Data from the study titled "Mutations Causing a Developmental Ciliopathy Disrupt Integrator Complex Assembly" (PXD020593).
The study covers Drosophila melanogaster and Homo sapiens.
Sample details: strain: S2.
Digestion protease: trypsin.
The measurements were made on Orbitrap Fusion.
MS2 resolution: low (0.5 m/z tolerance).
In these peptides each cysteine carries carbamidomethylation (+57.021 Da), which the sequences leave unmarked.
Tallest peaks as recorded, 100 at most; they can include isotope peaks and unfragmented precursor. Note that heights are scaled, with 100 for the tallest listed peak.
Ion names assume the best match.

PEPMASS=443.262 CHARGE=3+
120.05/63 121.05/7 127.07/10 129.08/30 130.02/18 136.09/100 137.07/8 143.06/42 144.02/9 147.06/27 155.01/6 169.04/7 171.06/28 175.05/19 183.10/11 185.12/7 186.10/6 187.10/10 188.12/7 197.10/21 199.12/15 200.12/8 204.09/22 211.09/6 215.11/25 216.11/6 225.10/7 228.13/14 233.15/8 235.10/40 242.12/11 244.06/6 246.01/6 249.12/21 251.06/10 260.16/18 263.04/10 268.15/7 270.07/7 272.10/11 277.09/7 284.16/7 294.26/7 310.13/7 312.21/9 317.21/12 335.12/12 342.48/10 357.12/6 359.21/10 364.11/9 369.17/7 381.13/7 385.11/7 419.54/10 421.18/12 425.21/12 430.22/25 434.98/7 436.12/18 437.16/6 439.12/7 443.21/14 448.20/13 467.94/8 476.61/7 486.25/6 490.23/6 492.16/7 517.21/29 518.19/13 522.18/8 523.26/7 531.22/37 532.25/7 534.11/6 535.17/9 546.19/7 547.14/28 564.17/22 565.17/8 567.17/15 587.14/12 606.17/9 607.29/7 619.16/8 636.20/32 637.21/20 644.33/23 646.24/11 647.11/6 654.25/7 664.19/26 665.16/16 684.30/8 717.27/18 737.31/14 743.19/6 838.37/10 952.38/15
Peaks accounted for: 129.08 [y1-H2O], 136.09 [immonium Y], 147.06 [y1], 187.10 [y2-NH3], 204.09 [y2], 235.10 [a2], 263.04 [b2], 317.21 [y3], 369.17 [y7^2+], 381.13 [b7^2+], 430.22 [y4], 490.23 [b4], 567.17 [y5], 737.31 [y7], 838.37 [y8], 952.38 [y9]
Possible sequences:
1) VYLNTGIHLLGK, probability 99%
PTMs: none | Elemental formula: C62H102N16O16 | Calculated mass: 1326.7660 Da | Share of listed intensity explained: 25% | Backbone bonds with an ion: 9 of 11 | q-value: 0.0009 | Precursor neutral mass: 1326.764 Da | Order not fixed by the main ion series: V1-Y2, G6-I7